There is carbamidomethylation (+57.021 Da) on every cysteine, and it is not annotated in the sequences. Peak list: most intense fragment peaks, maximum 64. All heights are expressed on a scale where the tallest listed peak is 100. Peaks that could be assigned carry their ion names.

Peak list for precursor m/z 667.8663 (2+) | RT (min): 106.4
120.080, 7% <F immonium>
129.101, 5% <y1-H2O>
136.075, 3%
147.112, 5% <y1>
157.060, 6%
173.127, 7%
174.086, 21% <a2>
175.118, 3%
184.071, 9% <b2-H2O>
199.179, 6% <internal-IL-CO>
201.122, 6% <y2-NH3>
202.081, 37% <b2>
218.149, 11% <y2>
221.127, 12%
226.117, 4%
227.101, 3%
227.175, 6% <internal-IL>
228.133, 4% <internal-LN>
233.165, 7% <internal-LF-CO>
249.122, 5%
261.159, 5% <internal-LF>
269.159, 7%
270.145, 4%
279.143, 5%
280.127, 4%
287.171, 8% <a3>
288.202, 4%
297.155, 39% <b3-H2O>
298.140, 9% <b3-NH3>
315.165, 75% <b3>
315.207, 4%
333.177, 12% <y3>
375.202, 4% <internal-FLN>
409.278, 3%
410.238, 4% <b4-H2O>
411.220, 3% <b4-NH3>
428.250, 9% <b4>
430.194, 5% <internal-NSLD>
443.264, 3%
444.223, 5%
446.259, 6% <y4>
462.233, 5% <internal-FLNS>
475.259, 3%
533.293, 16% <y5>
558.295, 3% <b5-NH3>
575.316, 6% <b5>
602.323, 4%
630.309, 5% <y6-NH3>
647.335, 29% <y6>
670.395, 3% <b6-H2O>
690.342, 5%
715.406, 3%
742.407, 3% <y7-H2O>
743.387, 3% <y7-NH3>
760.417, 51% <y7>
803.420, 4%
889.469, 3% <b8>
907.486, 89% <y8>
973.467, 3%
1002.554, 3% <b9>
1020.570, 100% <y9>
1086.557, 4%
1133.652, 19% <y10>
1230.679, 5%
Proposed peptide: NSILFLNSLDAK
Match probability: 99%
Mods: none
Chemical formula: C60H99N15O19
Theoretical neutral mass: 1333.7242 Da
Precursor error: -4.6 ppm
Intensity explained: 85%
Backbone bonds with an ion: 10 of 11
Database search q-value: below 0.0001
Protein's organism: Homo sapiens
Observed mass: 1333.718 Da
Order not shown by the fragments: N1-S2

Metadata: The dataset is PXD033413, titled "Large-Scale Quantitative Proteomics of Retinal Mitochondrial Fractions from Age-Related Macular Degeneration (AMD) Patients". Taxonomy: Homo sapiens. Conditions of this sample: material: retinal pigment epithelium, organelle-enriched fraction; clinical group: early AMD (Minnesota Grading System stage 2). Proteolysis was carried out with trypsin. Analysis was carried out on Orbitrap Fusion Lumos.